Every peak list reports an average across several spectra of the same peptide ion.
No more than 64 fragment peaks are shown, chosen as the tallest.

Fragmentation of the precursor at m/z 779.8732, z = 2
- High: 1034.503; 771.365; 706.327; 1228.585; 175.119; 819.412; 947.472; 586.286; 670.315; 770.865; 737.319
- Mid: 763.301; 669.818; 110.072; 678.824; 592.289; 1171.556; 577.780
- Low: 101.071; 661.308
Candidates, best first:
- TTQGHSQINGC[Carbamidomethyl]TVR	very strong
Mods: carbamidomethylation on C11
Chemical formula: C61H103N23O23S
Share of listed intensity explained: 88%
Bonds covered: 9 of 13
Protein's organism: Escherichia coli
Ion assignments: 175.119 = y1; 592.289 = y5; 706.327 = y6; 819.412 = y7; 947.472 = y8; 1034.503 = y9; 1171.556 = y10; 586.286 = y10^2+; 1228.585 = y11; 678.824 = y12^2+; 669.818 = y12-18^2+; 670.315 = y12-17^2+; 770.865 = parent-18^2+; 771.365 = parent-17^2+; 101.071 = immonium Q; 110.072 = immonium H

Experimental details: The sample was prepared from Escherichia coli. Fragmentation type: HCD.